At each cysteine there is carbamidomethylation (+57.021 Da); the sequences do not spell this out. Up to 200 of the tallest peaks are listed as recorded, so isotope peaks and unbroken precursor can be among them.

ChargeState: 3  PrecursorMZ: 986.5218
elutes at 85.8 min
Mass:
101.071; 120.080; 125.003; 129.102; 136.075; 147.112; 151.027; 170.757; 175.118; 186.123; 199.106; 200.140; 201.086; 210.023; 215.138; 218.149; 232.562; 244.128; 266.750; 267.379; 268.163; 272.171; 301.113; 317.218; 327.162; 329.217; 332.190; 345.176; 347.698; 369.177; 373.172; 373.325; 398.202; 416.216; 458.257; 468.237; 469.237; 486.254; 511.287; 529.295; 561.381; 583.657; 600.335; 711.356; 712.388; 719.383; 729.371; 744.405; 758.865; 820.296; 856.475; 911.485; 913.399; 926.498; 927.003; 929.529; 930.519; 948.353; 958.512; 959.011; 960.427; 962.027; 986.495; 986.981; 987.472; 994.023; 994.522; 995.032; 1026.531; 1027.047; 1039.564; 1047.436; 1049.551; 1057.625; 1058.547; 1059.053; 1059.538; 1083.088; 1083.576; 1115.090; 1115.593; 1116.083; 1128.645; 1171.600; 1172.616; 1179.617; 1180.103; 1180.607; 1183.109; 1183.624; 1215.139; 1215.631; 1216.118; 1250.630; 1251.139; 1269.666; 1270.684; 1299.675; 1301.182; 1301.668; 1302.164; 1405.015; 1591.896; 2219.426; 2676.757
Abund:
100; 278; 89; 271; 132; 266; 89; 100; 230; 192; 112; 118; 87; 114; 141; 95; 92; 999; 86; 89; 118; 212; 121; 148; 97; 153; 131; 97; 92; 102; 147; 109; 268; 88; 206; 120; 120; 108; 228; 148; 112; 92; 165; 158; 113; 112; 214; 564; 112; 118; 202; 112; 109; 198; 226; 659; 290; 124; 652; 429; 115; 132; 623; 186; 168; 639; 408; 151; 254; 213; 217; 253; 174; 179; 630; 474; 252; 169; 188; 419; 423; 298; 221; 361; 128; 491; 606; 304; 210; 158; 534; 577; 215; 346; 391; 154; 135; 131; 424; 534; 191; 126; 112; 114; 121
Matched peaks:
147.112: y1 +K
218.149: y2 +A
317.218: y3 +V
719.383: y7
929.529: y9 +PL
1057.625: y10 +K
1128.645: y11 +A
856.475: y16 2+
958.512: y18 2+ +GM(ox)
994.023: y19 2+ +A
1058.547: y20 2+ +E
1115.090: y21 2+ +L
1179.617: y22 2+ +E
1215.139: y23 2+ +A
1250.630: y24 2+ +A
1301.182: y25 2+ +T
244.128: b3 +SGV
458.257: b5 +IT
529.295: b6 +A
600.335: b7 +A
729.371: b8 +E
129.102: y1-H2O
200.140: y2-H2O
962.027: y19-CH4SO 2+
1049.551: y20-H2O 2+
1083.088: y21-CH4SO 2+
511.287: b6-H2O
711.356: b8-H2O
201.086: internal AE
215.138: internal IT
373.172: internal TAAE
959.011: y18 2+ isotope
994.522: y19 2+ isotope
995.032: y19 2+ 2nd isotope
1059.053: y20 2+ isotope
1115.593: y21 2+ isotope
1215.631: y23 2+ isotope
1251.139: y24 2+ isotope
Peptide call: SGVITAAELEAGM(ox)ENLNLAKPLTTAEVAK (0.99)
Mods: oxidation on M13
Chemical formula: C127H217N33O45S
Calculated mass: 2956.5427 Da
Matched intensity: 50%
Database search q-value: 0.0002
Neutral mass: 2956.544 Da
Order not shown by the fragments: S1-V3, G12-M13, E14-L18, P21-L22, T23-E26

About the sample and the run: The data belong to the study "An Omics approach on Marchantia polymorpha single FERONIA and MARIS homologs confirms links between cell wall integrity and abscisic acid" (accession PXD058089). This sample is of Marchantia polymorpha origin. The digestion used trypsin. Acquired on Q Exactive Plus with HCD.